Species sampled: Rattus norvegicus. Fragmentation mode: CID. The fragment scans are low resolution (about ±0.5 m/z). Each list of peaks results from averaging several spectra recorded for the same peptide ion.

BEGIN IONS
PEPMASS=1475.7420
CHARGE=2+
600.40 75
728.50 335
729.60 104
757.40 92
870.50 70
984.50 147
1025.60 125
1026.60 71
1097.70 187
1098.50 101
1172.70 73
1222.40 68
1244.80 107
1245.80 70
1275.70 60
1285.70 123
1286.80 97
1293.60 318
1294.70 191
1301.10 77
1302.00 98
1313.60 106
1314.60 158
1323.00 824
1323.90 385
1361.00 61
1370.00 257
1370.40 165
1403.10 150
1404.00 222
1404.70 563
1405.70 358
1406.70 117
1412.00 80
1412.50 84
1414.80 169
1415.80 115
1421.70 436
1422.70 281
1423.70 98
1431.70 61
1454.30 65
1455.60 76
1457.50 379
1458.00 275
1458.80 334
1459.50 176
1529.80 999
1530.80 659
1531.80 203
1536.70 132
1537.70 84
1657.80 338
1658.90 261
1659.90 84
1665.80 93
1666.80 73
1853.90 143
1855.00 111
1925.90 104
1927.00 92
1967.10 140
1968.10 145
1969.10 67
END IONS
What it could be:
1. VLHIHQPAEFIEDQPVLNLTFSDC[+57.0215]K - secure, 99%
Modified residues: carbamidomethylation on C24
Calculated monoisotopic mass: 2949.4695 Da
Cleavages seen: 16 of 24
Fragment assignments: b5 600.40 | b6 728.50 | b6 13C 729.60 | y6 757.40 | y7 870.50 | y8 984.50 | b9 1025.60 | b9 13C 1026.60 | y9 1097.70 | y9 13C 1098.50 | b10 1172.70 | y21(2+) 1244.80 | y11-H2O 1275.70 | b11 1285.70 | b11 13C 1286.80 | y11 1293.60 | y11 13C 1294.70 | y22(2+) 1301.10 | b23(2+) 1323.00 | y23(2+) 1370.00 | y12-NH3 1404.70 | y12-NH3 13C 1405.70 | b12 1414.80 | b12 13C 1415.80 | y12 1421.70 | y12 13C 1422.70 | b13 1529.80 | b13 13C 1530.80 | y13 1536.70 | y13 13C 1537.70 | b14 1657.80 | b14 13C 1658.90 | y14 1665.80 | y14 13C 1666.80 | b16 1853.90 | b16 13C 1855.00 | y16 1925.90 | y16 13C 1927.00 | b17 1967.10 | b17 13C 1968.10